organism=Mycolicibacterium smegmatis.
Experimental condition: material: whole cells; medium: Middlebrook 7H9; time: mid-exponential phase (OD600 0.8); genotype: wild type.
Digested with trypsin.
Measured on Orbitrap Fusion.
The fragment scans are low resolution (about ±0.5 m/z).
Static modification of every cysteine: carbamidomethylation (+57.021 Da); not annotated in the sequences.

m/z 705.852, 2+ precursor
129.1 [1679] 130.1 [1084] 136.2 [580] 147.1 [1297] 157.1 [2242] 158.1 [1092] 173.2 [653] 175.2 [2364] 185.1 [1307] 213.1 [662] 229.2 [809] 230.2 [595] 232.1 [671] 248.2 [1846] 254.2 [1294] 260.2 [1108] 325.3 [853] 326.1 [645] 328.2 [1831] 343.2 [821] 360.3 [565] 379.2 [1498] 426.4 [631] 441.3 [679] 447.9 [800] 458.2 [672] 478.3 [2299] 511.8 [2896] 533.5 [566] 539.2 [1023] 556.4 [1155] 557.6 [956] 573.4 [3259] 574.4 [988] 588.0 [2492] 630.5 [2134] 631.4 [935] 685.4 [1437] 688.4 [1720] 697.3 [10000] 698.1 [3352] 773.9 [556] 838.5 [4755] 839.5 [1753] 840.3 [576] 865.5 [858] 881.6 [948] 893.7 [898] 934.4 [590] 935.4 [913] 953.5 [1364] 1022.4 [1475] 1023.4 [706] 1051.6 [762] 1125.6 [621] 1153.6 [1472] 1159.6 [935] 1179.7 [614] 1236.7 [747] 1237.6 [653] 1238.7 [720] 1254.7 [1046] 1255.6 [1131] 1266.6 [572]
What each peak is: a(1) at 129.1; imm(Y) at 136.2; y(1)-18 at 157.1; y(1) at 175.2; y(2) at 232.1; b(3)-17 at 328.2; y(3) at 360.3; b(4) at 458.2; b(5)-17 at 556.4; b(5) at 573.4; b(5) M+1 at 574.4; b(6)-17 at 685.4; prec-18^2+ at 697.3; y(7) at 838.5; y(7) M+1 at 839.5; b(7) at 865.5; b(8)-18 at 934.4; b(8)-17 or y(8)-18 at 935.4; y(8) at 953.5; b(9) at 1051.6; y(10) at 1153.6; b(10) at 1179.7; y(11) at 1254.7
Candidate: RTSIDEYSVQGR
Match confidence: 0.99
Close rivals: -
Modified residues: none
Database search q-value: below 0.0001
From protein: DNA gyrase subunit A (gyrA, P48354)
Organism: Mycolicibacterium smegmatis
Order not fixed by the main ion series: S3-I4, E6-Y7, S8-V9